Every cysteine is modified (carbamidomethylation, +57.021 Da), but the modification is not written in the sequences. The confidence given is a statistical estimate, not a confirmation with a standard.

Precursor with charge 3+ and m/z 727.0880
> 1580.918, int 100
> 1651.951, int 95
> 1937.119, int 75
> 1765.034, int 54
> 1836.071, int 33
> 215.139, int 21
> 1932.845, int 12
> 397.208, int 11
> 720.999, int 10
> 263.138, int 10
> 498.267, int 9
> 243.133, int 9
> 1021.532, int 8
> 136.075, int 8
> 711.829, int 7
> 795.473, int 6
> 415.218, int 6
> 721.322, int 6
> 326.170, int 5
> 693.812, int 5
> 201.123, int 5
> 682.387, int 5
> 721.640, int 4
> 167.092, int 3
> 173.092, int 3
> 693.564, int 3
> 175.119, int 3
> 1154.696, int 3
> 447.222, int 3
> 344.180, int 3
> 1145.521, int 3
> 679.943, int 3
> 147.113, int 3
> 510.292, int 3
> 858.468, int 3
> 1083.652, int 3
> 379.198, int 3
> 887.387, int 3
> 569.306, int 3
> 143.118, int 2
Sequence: EITALAPSTMKIKIIAPPER - high, 99%
Elemental formula: C98H171N25O28S
Calculated monoisotopic mass: 2178.2446 Da
Explained intensity: 80%
Bonds covered: 10 of 19
Neutral mass: 2178.242 Da
Residues whose order the peaks leave open: E1-I2, P7-K13, P17-E19
Identified fragments: 175.119 is y(1), 498.267 is y(4), 569.306 is y(5), 682.387 is y(6), 795.473 is y(7), 1580.918 is y(14), 1651.951 is y(15), 1765.034 is y(16), 1836.071 is y(17), 1937.119 is y(18), 243.133 is b(2), 344.180 is b(3), 415.218 is b(4), 326.170 is b(3)-H2O, 397.208 is b(4)-H2O, 510.292 is b(5)-H2O, 215.139 is a(2), 173.092 is internal TA

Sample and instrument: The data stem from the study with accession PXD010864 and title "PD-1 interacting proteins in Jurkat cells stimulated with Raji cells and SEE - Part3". Source organism: Homo sapiens. Recorded for this sample: strain: Jurkat T cells with Raji B cells; material: cell lysate; extract: Strep-Tactin affinity purification of PD-1 complexes. Proteolytic enzyme: trypsin. Data were collected on Orbitrap Fusion Lumos. Fragment peaks have been charge-reduced to 1+ wherever their charge could be determined.